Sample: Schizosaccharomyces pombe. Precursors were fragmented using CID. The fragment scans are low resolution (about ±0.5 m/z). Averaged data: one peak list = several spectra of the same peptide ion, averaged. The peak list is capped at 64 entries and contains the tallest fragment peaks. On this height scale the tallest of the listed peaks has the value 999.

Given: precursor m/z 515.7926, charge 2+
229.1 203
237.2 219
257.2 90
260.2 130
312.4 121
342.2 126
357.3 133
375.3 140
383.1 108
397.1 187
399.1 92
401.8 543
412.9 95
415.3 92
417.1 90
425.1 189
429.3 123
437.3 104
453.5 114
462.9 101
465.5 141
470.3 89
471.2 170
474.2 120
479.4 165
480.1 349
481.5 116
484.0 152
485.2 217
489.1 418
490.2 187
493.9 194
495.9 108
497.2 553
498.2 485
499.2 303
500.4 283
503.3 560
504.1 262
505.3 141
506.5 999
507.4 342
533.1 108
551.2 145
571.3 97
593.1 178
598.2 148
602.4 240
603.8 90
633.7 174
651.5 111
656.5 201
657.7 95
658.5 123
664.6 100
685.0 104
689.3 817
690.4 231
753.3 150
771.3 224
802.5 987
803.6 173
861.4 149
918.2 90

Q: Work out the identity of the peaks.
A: y_2 260.2, y_3 375.3, y_4 503.3, y_5 602.4, y_6 689.3, y_7 802.5, y_7²⁺ 401.8, b_2 229.1, b_3 342.2, b_4 429.3, prec-H2O²⁺ 506.5, y_6+i 690.4, y_7+i 803.6

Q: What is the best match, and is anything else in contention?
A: LDISVQDLK
Estimated probability: 0.99

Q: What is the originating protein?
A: DNA damage-binding protein 1 (ddb1, O13807), residues 1053 to 1061.

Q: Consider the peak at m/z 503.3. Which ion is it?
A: Ion y_4 is the peak at m/z 503.3: the last 4 residues (QDLK), charge 1+.

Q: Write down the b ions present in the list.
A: b2, b3 and b4.